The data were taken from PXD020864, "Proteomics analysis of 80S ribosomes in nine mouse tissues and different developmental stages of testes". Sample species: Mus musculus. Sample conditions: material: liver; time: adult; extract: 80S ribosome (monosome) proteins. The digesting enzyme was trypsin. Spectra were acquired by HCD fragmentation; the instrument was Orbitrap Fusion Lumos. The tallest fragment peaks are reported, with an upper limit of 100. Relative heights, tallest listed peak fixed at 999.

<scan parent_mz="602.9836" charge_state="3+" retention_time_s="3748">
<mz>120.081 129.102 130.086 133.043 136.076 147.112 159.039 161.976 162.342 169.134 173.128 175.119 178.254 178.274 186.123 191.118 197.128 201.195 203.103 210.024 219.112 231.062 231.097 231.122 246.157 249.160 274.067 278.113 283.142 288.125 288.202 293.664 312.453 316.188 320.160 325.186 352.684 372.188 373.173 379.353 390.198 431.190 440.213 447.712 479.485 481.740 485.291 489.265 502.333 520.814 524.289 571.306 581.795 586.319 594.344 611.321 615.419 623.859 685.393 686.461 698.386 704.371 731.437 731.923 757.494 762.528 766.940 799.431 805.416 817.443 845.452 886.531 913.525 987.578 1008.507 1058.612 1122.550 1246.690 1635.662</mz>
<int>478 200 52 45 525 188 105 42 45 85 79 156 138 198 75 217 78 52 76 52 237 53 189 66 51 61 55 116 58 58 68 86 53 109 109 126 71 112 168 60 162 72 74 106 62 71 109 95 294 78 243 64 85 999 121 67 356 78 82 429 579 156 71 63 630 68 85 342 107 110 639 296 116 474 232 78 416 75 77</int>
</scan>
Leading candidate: VRDVLDFYNVPVQDK
Conf.: 99%
Chemical formula: C82H127N21O25
Precursor mass error: -1.2 ppm
Intensity explained: 45%
Bond coverage: 8 of 14
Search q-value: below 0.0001
From protein: Large ribosomal subunit protein mL50 (Mrpl50, Q8VDT9)
Location: 124-138
Organism: Mus musculus
Neutral mass: 1805.929 Da
Order not shown by the fragments: V1-D6, Q13-D14
Explained peaks: y5 at 586.319, b7 at 845.452, b6 at 698.386, imm(Y) at 136.076, b2-NH3²⁺ at 120.081, b9 at 1122.550, y7 at 799.431, b8 at 1008.507, y1-H2O at 129.102, y1 at 147.112, y3-NH3 at 373.173, y3 at 390.198, int. PVQ at 325.186, int. YN at 278.113, y3-H2O at 372.188, y4 at 489.265, y5²⁺ at 293.664, int. VP-CO at 169.134, y6 at 685.393, int. VP at 197.128, int. PVQD at 440.213, b10²⁺ at 611.321, y1-NH3 at 130.086
Probably co-isolated: FATEAAITILR/2 at m/z 603.35, with y1 at 175.119, b2 at 219.112, y2 at 288.202, b3 at 320.160, y4 at 502.333, y5 at 615.419, y7 at 757.494, y8 at 886.531, y9 at 987.578